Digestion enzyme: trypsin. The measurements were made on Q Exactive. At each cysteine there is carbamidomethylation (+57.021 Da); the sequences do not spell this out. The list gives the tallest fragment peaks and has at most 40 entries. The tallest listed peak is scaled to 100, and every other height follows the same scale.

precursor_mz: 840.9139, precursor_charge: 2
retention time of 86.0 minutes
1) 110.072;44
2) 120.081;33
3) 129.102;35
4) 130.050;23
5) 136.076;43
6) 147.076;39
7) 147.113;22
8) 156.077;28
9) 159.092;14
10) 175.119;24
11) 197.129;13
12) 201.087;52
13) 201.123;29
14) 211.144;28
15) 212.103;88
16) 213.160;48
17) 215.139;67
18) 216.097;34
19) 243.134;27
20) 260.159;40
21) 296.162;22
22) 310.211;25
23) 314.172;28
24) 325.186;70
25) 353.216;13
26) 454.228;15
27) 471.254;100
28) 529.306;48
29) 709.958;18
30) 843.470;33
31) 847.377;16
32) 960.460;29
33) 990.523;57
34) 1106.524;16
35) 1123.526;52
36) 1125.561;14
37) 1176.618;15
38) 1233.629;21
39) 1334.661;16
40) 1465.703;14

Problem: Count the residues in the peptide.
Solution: 16 residues.

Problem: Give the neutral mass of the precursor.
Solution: It comes to 1679.813 Da, via (m/z − 1.00728) × 2.

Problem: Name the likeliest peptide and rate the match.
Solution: SQMTGWFSGGIPGLSR 0.99

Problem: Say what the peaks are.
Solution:
120.081 Imm-F
159.092 Imm-W
175.119 y1
216.097 b2
325.186 internal-GGIP
529.306 y5
843.470 y9
990.523 y10
1176.618 y11
1233.629 y12
1334.661 y13
1465.703 y14

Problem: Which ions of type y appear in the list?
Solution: y1, y5, y9, y10, y11, y12, y13 and y14.

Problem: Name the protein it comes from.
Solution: Synapse-associated protein 1 isoform X1 (726924, A0A7M7GTR1), residues 60 to 75; it is shared, with other genes numbering 1.